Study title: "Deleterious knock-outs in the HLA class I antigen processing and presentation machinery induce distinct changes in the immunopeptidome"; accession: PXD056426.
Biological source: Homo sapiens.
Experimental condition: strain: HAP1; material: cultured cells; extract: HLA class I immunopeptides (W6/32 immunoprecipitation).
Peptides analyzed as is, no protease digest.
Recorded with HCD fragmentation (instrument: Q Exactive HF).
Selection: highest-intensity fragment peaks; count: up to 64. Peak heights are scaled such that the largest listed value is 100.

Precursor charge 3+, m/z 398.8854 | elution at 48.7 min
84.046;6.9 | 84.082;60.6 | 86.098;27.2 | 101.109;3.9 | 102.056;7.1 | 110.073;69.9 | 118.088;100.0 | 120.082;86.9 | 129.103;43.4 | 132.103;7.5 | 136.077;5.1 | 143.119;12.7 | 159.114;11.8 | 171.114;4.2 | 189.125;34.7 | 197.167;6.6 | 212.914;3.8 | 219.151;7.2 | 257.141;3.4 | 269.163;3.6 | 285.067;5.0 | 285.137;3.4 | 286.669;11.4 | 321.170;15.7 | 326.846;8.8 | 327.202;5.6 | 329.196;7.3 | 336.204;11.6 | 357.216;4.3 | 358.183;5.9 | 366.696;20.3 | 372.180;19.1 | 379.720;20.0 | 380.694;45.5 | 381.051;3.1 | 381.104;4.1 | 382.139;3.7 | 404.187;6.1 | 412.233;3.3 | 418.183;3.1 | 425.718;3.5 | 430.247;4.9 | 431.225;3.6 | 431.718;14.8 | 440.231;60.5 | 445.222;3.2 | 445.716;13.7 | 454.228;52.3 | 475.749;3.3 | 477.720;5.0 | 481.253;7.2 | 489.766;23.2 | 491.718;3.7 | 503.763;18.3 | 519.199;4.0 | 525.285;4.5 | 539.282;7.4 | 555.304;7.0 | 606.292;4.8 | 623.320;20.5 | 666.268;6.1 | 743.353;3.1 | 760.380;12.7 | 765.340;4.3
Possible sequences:
1. KIDEHHFVAV: near certain, 99%
Modified residues: none; Elemental formula: C55H83N15O15; Intensity explained: 63%; From protein: L-aminoadipate-semialdehyde dehydrogenase-phosphopantetheinyl transferase (AASDHPPT, Q9NRN7); Position in protein: 234-243; Precursor neutral mass: 1193.634 Da; Order not fixed by the main ion series: K1-D3, E4-H5
Peaks accounted for: 118.088 is y1+; 189.125 is y2+; 286.669 is y5++; 357.216 is b3+; 623.320 is b5+; 760.380 is b6+; 380.694 is b6++; 454.228 is b7++; 503.763 is b8++; 539.282 is b9++; 171.114 is y2-H2O+; 606.292 is b5-NH3+; 743.353 is b6-NH3+; 372.180 is b6-NH3++; 445.222 is b7-H2O++; 445.716 is b7-NH3++; 101.109 is a1+; 257.141 is internal HF-CO; 285.137 is internal HF; 382.139 is internal DEH; 519.199 is internal DEHH; 84.046 is immonium E-H2O; 84.082 is immonium K-NH3; 86.098 is immonium L/I; 102.056 is immonium E; 110.073 is immonium H; 120.082 is immonium F